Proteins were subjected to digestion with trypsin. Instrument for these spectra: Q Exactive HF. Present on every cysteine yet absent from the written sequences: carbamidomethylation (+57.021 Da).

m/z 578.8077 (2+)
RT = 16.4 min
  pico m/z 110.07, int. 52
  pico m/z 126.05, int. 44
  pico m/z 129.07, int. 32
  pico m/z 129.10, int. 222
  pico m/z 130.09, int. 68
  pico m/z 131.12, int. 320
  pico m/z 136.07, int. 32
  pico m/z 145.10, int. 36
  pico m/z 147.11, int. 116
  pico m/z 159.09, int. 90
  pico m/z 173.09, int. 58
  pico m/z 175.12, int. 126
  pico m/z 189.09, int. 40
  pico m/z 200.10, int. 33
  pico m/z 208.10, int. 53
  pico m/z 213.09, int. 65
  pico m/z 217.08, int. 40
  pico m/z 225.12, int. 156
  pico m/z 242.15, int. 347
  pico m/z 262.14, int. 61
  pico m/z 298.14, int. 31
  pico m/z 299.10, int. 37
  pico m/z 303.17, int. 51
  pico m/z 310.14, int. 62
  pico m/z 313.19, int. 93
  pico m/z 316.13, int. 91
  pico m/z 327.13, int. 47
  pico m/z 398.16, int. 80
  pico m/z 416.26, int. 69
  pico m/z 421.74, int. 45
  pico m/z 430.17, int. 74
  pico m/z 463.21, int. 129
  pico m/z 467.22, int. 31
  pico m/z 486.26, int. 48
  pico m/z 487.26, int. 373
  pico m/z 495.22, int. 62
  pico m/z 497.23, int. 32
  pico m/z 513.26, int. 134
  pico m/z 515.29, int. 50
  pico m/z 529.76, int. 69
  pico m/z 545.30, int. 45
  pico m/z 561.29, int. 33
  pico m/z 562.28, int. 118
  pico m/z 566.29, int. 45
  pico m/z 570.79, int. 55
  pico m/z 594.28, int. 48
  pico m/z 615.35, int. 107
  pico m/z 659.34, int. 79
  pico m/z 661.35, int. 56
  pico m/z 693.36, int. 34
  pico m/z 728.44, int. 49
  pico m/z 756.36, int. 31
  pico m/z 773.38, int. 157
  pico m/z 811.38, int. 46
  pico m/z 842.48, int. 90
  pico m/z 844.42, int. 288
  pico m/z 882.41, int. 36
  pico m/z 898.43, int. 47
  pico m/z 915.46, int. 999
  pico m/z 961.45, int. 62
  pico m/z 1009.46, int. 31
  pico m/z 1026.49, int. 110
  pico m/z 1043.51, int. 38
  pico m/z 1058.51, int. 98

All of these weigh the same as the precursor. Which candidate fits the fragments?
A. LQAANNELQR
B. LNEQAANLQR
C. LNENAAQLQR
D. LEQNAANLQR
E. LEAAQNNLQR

LQAANNELQR, candidate A. Match counts for b and y ions: 11 for A, 4 for B, 5 for C, 4 for D and 4 for E.

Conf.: very high
Marked peaks:
175.12,y_1
200.10,internal QA
225.12,b_2-17
242.15,b_2
303.17,y_2
313.19,b_3
416.26,y_3
513.26,y_9-18^2+
545.30,y_4
659.34,y_5
756.36,y_6-17
773.38,y_6
844.42,y_7
898.43,y_8-17
915.46,y_8
1026.49,y_9-17
1043.51,y_9